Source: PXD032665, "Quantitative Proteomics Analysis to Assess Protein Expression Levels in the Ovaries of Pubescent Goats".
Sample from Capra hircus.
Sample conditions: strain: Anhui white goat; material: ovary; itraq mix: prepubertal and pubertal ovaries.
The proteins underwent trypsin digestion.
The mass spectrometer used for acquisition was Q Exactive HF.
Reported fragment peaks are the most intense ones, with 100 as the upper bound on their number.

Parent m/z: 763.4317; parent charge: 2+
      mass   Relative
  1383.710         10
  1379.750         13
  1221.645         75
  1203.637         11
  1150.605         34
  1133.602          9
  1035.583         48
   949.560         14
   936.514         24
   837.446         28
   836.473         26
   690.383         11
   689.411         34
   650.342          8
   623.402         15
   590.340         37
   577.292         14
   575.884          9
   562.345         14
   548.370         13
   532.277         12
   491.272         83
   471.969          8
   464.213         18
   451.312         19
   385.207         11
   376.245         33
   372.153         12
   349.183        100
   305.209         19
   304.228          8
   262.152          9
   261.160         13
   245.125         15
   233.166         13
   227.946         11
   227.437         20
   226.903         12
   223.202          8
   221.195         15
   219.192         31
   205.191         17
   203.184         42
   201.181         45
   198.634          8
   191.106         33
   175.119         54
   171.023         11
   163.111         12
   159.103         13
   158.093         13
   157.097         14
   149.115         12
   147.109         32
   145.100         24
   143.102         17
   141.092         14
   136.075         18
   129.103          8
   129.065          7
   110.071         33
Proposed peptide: [iTRAQ8plex]-ADVVFIIDSSR
Reliability: very strong
Close rivals: n/a
Modifications: an iTRAQ 8-plex tag on the N-terminus
Monoisotopic mass: 1524.8455 Da
Explained intensity: 48%
Bond coverage: 10 of 10
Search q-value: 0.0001
Order not shown by the fragments: none
Assigned peaks: y(1) 175.12 | y(2) 262.15 | y(3) 349.18 | y(4) 464.21 | y(5) 577.29 | y(6) 690.38 | y(7) 837.45 | y(8) 936.51 | y(9) 1035.58 | y(10) 1150.61 | b(1) 376.25 | b(2) 491.27 | b(3) 590.34 | b(4) 689.41 | b(5) 836.47 | b(6) 949.56 | y(1)-NH3 158.09 | y(2)-NH3 245.13 | y(10)-NH3 1133.60 | a(3) 562.35 | internal-FI-CO 233.17 | internal-FI 261.16